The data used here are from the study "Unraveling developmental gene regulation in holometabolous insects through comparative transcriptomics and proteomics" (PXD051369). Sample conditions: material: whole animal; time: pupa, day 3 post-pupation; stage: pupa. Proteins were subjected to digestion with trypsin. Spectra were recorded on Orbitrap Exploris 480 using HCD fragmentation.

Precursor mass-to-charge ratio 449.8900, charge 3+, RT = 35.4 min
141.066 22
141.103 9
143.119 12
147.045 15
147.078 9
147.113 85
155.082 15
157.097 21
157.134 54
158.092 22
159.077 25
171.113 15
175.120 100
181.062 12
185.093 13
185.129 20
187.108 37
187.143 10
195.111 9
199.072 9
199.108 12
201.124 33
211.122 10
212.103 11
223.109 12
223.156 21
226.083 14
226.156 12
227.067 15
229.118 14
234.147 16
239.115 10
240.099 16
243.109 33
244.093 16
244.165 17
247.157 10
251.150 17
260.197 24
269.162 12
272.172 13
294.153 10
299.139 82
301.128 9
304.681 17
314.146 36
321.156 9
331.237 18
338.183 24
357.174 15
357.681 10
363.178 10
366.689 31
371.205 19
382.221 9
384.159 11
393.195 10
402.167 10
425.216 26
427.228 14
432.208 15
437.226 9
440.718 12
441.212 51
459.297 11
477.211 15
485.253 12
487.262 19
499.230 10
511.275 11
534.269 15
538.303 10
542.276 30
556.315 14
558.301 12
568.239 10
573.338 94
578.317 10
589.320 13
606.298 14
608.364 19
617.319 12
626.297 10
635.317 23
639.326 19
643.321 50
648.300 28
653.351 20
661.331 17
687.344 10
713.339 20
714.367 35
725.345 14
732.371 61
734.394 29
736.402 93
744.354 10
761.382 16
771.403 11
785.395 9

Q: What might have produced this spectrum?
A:
#1 GTQDLTPTYHSK, 99%

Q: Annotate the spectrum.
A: y1 at 147.113, y6 at 732.371, y6 2+ at 366.689, b2 at 159.077, y5 at 635.317, b2-H2O at 141.066, y3 at 371.205, y2 at 234.147, y4 at 534.269, y6-H2O 2+ at 357.681, b4 at 402.167
Probable co-eluting peptide: YYNQALK, 2+, precursor 450.24. Ions: y2 at 260.197, y3 at 331.237, y4 at 459.297, y5 at 573.338, y6 at 736.402